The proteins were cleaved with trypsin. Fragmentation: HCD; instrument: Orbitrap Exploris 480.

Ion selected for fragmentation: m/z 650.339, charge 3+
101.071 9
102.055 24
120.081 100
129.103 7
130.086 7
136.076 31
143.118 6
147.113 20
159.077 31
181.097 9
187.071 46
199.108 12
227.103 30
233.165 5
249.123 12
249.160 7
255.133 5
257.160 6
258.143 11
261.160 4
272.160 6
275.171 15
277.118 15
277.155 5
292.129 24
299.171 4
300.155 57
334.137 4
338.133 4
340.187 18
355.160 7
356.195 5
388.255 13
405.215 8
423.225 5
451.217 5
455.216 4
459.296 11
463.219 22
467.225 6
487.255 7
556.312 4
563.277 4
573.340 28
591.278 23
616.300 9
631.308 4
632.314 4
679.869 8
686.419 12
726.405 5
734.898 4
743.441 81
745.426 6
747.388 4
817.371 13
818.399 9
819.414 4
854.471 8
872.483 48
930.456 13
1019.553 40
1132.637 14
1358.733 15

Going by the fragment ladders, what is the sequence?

Precursor m/z = 650.339, charge = 3+, neutral mass = 1947.995 Da.

y ladder from the C-terminus, baseline water + proton = 19.018:
y1 147.113: +128.095 = K
y2 275.171: +128.058 = Q
y3 388.255: +113.084 = L/I
y4 459.296: +71.041 = A
y5 573.340: +114.044 = N
y6 686.419: +113.079 = L/I
y7 743.441: +57.022 = G
y8 872.483: +129.042 = E
y9 1019.553: +147.070 = F
y10 1132.637: +113.084 = L/I
y12 1358.733: +226.096 = a gap that could be E + P
The gap from the last y ion to the whole peptide (MH+) is 590.27, which corresponds to a stretch of undetermined residues

Series: b; read from: N-terminus; start: a proton (1.007):
b? 187.071: +186.064 = a gap that could be W, or A + D, or E + G
b? 300.155: +113.084 = L/I
b? 463.219: +163.064 = Y
b? 591.278: +128.059 = Q
b? 817.371: +226.093 = a gap that could be E + P
b? 930.456: +113.085 = L/I

The steps fix [gap 186.064]LYQ[gap 226.093]LFEGLNALQK, where a mass stands for residues that they leave open. L = Leu or Ile.

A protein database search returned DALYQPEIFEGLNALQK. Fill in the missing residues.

- DA: calculated 186.064, observed 186.064
- PE: calculated 226.095, observed 226.093
Calculated mass 1947.994 Da; observed 1947.995 Da.

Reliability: confident, 99%
Assigned peaks: imm(Q) at 101.07; imm(E) at 102.06; imm(F) at 120.08; y1-H2O at 129.10; y1-NH3 at 130.09; imm(Y) at 136.08; y1 at 147.11; a2 at 159.08; b2 at 187.07; int PE-CO at 199.11; int PE at 227.10; int IF-CO at 233.17; int FE-CO at 249.12; int LY-CO at 249.16; y2-H2O at 257.16; y2-NH3 at 258.14; int IF at 261.16; a3 at 272.16; y2 at 275.17; int FE at 277.12; int LY at 277.16; int YQ at 292.13; int LNA at 299.17; b3 at 300.16; int FEG at 334.14; int PEI at 340.19; int QPE at 355.16; int GLNA at 356.20; y3 at 388.26; int LYQ at 405.22; y4 at 459.30; b4 at 463.22; int PEIF at 487.26; y5-NH3 at 556.31; y5 at 573.34; b5 at 591.28; int PEIFE at 616.30; y12(2+) at 679.87; y6 at 686.42; y13-H2O(2+) at 734.90; y7 at 743.44; b7 at 817.37; y8-H2O at 854.47; y8 at 872.48; b8 at 930.46; y9 at 1019.55; y10 at 1132.64; y12 at 1358.73